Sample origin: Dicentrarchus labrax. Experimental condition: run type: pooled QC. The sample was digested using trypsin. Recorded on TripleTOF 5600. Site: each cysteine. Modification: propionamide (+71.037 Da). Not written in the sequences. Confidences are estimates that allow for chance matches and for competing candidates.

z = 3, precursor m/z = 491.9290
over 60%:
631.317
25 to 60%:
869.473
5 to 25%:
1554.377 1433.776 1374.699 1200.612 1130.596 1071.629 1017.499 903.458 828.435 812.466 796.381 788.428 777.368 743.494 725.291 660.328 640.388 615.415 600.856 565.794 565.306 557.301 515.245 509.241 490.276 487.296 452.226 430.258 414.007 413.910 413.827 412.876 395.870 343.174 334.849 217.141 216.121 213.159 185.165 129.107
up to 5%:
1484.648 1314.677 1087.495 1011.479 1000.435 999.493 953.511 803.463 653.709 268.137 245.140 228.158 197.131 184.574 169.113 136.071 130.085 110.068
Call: VLMLNDKENLER [high]
Modifications: none; Matched intensity: 38%; Bonds covered: 7 of 11; Protein's organism: Dicentrarchus labrax; Neutral mass: 1472.765 Da
Peak identities: 660.33 (y5); 788.43 (y6); 903.46 (y7); 452.23 (y7(2+)); 1017.50 (y8); 1130.60 (y9); 565.79 (y9(2+)); 631.32 (y10(2+)); 1374.70 (y11); 213.16 (b2); 999.49 (y8-H2O); 185.17 (a2)